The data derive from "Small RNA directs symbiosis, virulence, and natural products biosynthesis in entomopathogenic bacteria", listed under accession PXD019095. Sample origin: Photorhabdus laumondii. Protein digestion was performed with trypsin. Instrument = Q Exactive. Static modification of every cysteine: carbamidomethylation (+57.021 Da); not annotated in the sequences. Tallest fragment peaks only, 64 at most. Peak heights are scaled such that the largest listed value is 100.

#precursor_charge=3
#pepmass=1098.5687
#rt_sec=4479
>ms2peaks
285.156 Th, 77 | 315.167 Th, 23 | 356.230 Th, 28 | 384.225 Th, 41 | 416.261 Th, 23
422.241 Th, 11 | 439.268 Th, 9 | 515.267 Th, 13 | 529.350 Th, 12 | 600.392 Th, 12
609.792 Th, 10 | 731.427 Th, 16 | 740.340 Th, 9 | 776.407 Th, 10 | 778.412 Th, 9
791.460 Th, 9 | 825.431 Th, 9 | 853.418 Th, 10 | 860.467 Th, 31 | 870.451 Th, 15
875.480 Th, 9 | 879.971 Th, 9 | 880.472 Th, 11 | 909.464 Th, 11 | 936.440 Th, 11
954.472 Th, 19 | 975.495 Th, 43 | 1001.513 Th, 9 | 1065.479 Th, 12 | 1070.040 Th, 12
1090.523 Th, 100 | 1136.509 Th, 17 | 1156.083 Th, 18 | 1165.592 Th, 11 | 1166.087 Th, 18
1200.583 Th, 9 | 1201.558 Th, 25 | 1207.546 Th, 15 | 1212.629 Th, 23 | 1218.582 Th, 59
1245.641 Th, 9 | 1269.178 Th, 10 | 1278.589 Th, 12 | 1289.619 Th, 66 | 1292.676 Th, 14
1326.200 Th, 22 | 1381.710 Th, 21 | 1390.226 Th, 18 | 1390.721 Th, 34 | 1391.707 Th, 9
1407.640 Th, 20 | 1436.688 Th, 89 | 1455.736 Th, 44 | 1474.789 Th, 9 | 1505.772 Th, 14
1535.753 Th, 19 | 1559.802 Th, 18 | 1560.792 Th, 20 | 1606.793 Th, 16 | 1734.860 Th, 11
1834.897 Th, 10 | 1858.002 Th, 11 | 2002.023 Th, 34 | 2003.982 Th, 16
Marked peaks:
416.261 y_4
529.350 y_5 +L
600.392 y_6 +A
731.427 y_7 +M
860.467 y_8 +E
975.495 y_9 +D
1090.523 y_10 +N(deam)
1218.582 y_11 +Q
609.792 y_11++
1289.619 y_12 +A
1436.688 y_13 +F
1535.753 y_14 +V
1606.793 y_15 +A
1734.860 y_16 +Q
2002.023 y_19 +PAV
1001.513 y_19++
1070.040 y_20++ +H
1156.083 y_22++ +TA
1212.629 y_23++ +L
1269.178 y_24++ +L
1326.200 y_25++ +N
1390.226 y_26++ +Q
1455.736 y_27++ +M
285.156 b_3 +GLN
384.225 b_4 +V
515.267 b_5 +M
870.451 b_8 +QNL
1292.676 b_12
879.971 b_17++
1858.002 b_18 +V
1200.583 y_11-H2O
1201.558 y_11-NH3
1381.710 y_26-NH3++
740.340 b_7-NH3
853.418 b_8-NH3
356.230 a_4
880.472 b_17++ isotope
1390.721 y_26++ isotope
Putative IDs:
* GLNVMQNLLTAHPAVQAVFAQN(deam)DEMALGALR [0.99]
PTMs: deamidation on N22
Elemental formula: C143H233N41O44S2
Precursor mass error: +4.4 ppm
Share of listed intensity explained: 75%
Cleavages seen: 22 of 30
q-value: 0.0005
Species: Photorhabdus laumondii
Measured neutral mass: 3292.684 Da